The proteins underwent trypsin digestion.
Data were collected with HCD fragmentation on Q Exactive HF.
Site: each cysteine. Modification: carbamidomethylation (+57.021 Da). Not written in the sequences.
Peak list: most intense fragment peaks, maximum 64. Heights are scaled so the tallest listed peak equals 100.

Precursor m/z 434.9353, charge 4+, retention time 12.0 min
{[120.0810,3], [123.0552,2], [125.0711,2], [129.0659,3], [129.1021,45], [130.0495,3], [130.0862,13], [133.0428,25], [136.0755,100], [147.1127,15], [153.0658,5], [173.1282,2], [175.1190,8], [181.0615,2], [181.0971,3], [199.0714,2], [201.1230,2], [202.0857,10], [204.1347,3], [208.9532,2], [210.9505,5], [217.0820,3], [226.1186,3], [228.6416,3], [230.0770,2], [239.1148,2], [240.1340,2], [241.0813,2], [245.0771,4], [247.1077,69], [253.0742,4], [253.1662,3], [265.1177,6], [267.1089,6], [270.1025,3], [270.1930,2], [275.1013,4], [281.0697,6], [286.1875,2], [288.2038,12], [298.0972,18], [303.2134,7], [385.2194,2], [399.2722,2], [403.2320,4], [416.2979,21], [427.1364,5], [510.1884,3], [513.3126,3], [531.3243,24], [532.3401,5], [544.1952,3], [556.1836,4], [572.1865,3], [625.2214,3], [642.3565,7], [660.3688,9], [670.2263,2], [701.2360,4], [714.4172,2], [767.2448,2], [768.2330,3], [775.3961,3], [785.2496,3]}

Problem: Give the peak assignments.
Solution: {"147.1127": "y1", "303.2134": "y2", "416.2979": "y3", "531.3243": "y4", "660.3688": "y5", "775.3961": "y6", "129.1021": "y1-H2O", "130.0862": "y1-NH3", "286.1875": "y2-NH3", "399.2722": "y3-NH3", "513.3126": "y4-H2O", "642.3565": "y5-H2O", "275.1013": "b2-H2O", "572.1865": "b4-H2O", "701.2360": "b5-H2O", "265.1177": "a2", "217.0820": "int. DE-CO", "230.0770": "int. ND", "239.1148": "int. HE-CO", "245.0771": "int. DE", "267.1089": "int. HE", "270.1025": "int. CH-CO", "270.1930": "int. LR", "298.0972": "int. CH", "385.2194": "int. DLR", "427.1364": "int. CHE", "556.1836": "int. CHEE", "133.0428": "imm(C(cam))", "136.0755": "imm(Y)"}

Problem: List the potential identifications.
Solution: EYCHEENDEDLRK
Confidence in the match: 99%
Other candidates: -

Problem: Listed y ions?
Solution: y1, y2, y3, y4, y5 and y6.

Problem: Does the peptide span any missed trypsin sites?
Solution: Missed after R12; count 1.

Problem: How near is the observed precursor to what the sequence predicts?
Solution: Expected m/z 434.9350; deviation +0.8 ppm.

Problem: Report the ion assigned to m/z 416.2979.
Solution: m/z: 416.2979 | Ion: y3 | Description: the last 3 residues (LRK), charge 1+